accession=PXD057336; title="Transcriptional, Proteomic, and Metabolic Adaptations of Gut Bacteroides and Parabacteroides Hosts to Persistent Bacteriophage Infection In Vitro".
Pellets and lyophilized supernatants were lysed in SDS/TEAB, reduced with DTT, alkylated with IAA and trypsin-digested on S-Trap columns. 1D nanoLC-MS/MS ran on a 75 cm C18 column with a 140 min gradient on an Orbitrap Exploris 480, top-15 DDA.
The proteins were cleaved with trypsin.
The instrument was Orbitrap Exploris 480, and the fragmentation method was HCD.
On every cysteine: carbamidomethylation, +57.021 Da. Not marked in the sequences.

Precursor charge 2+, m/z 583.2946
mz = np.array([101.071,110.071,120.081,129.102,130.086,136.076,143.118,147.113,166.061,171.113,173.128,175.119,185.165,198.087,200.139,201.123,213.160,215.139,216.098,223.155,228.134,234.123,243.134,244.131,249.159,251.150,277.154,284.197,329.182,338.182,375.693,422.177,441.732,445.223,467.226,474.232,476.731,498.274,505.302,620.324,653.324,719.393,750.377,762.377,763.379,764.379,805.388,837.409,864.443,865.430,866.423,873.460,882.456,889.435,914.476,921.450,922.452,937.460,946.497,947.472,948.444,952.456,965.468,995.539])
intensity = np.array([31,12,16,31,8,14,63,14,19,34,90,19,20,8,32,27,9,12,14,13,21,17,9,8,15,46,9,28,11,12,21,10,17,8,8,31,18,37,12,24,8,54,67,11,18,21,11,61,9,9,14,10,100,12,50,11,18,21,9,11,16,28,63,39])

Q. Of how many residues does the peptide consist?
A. It has 10 residues.

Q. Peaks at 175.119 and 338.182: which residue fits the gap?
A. The two peaks differ by 163.063; this matches tyrosine (Y), residue mass 163.063.

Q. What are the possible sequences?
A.
1. TVQSPSVEYR - 99%

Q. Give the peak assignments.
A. a_2 173.128, y_6 750.377, y_8 965.468, y_7 837.409, y_8-H2O^2 474.232, Q immonium 101.071, b_2 201.123, y_6^2 375.693, y_1 175.119, y_8-NH3 948.444, Y immonium 136.076, y_2 338.182, b_3 329.182, y_3 467.226, y_5 653.324
Probably mixed in: GIIYVDKTEK, 2+, precursor 583.33. Ions: y_1 147.113, b_2 171.113, b_3 284.197, y_5 620.324, y_6 719.393, y_7 882.456, y_8 995.539